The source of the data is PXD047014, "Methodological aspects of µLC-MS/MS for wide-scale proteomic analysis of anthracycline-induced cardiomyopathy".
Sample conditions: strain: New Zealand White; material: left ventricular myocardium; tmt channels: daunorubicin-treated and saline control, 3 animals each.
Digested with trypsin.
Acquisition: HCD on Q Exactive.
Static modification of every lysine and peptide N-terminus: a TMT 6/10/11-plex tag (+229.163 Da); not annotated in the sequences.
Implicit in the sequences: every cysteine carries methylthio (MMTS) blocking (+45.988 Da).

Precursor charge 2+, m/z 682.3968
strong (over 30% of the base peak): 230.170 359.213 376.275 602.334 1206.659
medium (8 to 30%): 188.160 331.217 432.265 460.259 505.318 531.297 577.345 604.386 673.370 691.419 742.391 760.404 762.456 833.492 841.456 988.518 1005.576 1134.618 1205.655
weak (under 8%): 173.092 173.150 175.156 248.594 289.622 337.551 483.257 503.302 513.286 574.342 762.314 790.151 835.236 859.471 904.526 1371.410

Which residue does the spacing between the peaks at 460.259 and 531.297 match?
The distance between the peaks is 71.038, which fits the residue mass of alanine (A), 71.037.

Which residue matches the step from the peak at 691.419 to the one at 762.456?
Gap 71.037: alanine (A), residue mass 71.037.

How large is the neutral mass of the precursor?
From (m/z − 1.00728) × 2 we get 1362.779 Da.

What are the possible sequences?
{"ETAAASVEK": "confident"}

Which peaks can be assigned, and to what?
173.092: internal-TA
230.170: intact tag
331.217: a(1)
359.213: b(1)
376.275: y(1)
432.265: a(2)
460.259: b(2)
505.318: y(2)
513.286: b(3)-H2O
531.297: b(3)
574.342: a(4)
602.334: b(4)
604.386: y(3)
673.370: b(5)
691.419: y(4)
742.391: b(6)-H2O
760.404: b(6)
762.456: y(5)
833.492: y(6)
841.456: b(7)-H2O
859.471: b(7)
904.526: y(7)
988.518: b(8)
1005.576: y(8)

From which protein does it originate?
Translin (TSN, G1U7Q6), residues 220 to 228.

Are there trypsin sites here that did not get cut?
Zero missed sites.

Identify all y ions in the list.
y1, y2, y3, y4, y5, y6, y7 and y8.

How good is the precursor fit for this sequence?
Taking 682.3953 as the calculated m/z, the error equals +2.2 ppm.